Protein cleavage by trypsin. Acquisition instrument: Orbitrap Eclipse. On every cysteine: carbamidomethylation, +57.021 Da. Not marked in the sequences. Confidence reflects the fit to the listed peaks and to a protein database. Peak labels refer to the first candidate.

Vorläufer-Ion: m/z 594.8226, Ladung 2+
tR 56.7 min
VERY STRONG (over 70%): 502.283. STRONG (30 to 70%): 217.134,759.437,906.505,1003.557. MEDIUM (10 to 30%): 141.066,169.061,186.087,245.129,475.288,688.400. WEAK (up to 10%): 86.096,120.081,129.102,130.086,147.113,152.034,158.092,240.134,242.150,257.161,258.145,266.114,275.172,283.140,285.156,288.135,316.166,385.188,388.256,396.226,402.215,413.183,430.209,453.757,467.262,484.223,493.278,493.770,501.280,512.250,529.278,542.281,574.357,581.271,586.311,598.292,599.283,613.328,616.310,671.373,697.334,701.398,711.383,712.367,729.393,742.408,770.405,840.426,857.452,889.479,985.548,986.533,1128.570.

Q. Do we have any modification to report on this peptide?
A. None.

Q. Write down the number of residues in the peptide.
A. Number of residues: 11.

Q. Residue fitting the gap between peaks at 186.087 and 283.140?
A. A difference of 97.053 is observed; it matches proline (P), residue mass 97.053.

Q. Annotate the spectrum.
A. y1 +K 147.11; y2 +Q 275.17; y3 +L 388.26; y4 +S 475.29; y5 +V 574.36; y6 +N 688.40; y7 +A 759.44; y8 +F 906.51; y8(2+) 453.76; y9 +P 1003.56; y9(2+) 502.28; b2 +AN 186.09; b3 +P 283.14; b4 +F 430.21; y1-18 129.10; y1-17 130.09; y2-18 257.16; y2-17 258.15; y6-17 671.37; y7-17 742.41; y8-17 889.48; y9-18 985.55; y9-17 986.53; y9-18(2+) 493.28; y9-17(2+) 493.77; b2-17 169.06; b3-17 266.11; b4-17 413.18; b5-17 484.22; b7-17 697.33; a2 158.09; a4 402.22; prec-17(2+) 586.31; internal PF-28 217.13; internal LQ 242.15; internal PF 245.13; internal ANV 285.16; internal PFA 316.17; internal PFANV 529.28; internal PFANVS 616.31; Imm-L/I 86.10; Imm-F 120.08

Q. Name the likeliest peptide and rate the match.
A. ANPFANVSLQK
Est. probability: 99%

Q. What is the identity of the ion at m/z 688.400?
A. Assignment for m/z 688.400: y6, i.e. the last 6 residues (NVSLQK), charge 1+.

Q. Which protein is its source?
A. Lipoyl-binding domain-containing protein (KIW84_053832, A0A9D5ADS7, Pisum sativum), residues 189 to 199; the same sequence is also encoded elsewhere (other genes: 1).

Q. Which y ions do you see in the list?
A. y1, y2, y3, y4, y5, y6, y7, y8 and y9.

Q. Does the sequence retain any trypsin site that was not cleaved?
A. The peptide contains none.